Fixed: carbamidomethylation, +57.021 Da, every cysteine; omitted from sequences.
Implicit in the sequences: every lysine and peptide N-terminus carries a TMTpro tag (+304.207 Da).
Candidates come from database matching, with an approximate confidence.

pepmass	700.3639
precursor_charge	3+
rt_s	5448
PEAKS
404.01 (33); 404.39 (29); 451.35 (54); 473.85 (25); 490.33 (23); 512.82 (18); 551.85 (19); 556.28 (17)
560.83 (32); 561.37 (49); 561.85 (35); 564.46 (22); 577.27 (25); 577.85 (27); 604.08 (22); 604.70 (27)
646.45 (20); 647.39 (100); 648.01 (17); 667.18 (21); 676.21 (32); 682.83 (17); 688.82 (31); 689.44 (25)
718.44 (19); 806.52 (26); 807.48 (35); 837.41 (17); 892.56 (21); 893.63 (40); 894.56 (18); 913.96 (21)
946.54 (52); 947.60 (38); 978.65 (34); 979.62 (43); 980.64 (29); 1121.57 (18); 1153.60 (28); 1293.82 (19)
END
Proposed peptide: VTCVEMEPLAEYVVR
Reliability: possible, 60%
Other possibilities: another sequence or form [possible, 40%]
Peak identities: [(404.39, "b1"), (473.85, "y8^2"), (512.82, "b6^2"), (577.27, "b7^2"), (604.08, "y10^2"), (647.39, "b3-H2O or y5-H2O"), (682.83, "b9^2"), (893.63, "b5"), (894.56, "b5 isotope"), (946.54, "y8"), (947.60, "y8 isotope"), (1153.60, "b7")]

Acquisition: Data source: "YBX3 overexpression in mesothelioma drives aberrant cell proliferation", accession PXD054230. Source species: Homo sapiens. Sample conditions: material: cultured cells; extract: OOPS interface (RNA-bound proteins); mixed conditions: mesothelioma patient-derived cell lines 7T, 8T, 13T and healthy primary control cells. Proteins were proteolysed with trypsin. MS instrument: Orbitrap Fusion Lumos | fragmentation: CID. Fragment tolerance: 0.5 m/z.